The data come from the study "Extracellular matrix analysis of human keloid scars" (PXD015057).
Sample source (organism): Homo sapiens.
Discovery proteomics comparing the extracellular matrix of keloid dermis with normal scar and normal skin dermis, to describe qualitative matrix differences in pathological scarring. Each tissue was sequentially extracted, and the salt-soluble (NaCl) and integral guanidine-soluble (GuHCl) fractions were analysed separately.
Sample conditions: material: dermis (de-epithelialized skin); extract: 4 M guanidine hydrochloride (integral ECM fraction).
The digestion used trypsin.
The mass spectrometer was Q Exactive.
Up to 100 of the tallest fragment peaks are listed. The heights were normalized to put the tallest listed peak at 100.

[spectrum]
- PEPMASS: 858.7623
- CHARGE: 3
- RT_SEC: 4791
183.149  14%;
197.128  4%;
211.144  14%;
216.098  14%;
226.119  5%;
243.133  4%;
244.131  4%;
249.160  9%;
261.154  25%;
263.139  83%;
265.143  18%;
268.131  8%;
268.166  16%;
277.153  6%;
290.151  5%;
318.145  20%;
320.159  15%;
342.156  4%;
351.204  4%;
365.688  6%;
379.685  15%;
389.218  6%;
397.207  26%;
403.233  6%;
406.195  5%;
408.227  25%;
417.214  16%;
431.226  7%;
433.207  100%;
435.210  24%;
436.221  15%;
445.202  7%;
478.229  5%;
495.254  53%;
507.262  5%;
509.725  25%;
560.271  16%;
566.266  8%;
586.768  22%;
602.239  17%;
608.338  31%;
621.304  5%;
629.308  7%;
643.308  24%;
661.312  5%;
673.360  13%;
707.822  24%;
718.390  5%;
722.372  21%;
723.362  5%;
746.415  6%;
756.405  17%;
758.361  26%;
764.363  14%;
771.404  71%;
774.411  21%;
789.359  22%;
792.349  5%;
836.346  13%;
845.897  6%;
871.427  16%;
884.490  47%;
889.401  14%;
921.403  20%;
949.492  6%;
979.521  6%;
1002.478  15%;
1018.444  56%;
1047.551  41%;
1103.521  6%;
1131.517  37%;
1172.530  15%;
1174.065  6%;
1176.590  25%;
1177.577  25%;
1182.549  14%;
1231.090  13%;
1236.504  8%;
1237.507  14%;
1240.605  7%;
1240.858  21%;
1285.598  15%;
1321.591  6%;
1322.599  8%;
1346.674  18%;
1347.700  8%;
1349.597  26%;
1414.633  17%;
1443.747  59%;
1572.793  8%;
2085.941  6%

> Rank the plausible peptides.
IPGYVFGHMEPGLEYLYLSFNK - confident

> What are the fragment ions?
183.149 → a2+
211.144 → b2+
243.133 → internal LE
244.131 → y2-NH3+
249.160 → internal YL-CO
261.154 → y2+
263.139 → internal YV
268.166 → b3+
277.153 → internal YL
318.145 → internal PGY
320.159 → internal GYV
342.156 → internal FGH
397.207 → internal EPGL
403.233 → a4+
406.195 → internal LEY
408.227 → y3+
417.214 → internal PGYV
431.226 → b4+
436.221 → b8++
478.229 → y4-NH3+
495.254 → y4+
560.271 → internal PGLEY
566.266 → b10++
608.338 → y5+
621.304 → internal PGYVFG
643.308 → b12++
722.372 → y12++
764.363 → b14++
771.404 → y6+
845.897 → b15++
884.490 → y7+
1002.478 → b9+
1047.551 → y8+
1131.517 → b10+
1174.065 → y20-NH3++
1176.590 → y9+
1182.549 → y20++
1231.090 → y21++
1285.598 → b12+
1346.674 → y11+
1443.747 → y12+
1572.793 → y13+

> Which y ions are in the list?
y2, y3, y4, y5, y6, y7, y8, y9, y11, y12, y13, y20 and y21.

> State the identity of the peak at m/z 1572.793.
The ion at m/z 1572.793 is y13+, corresponding to the last 13 residues (EPGLEYLYLSFNK), charge 1+.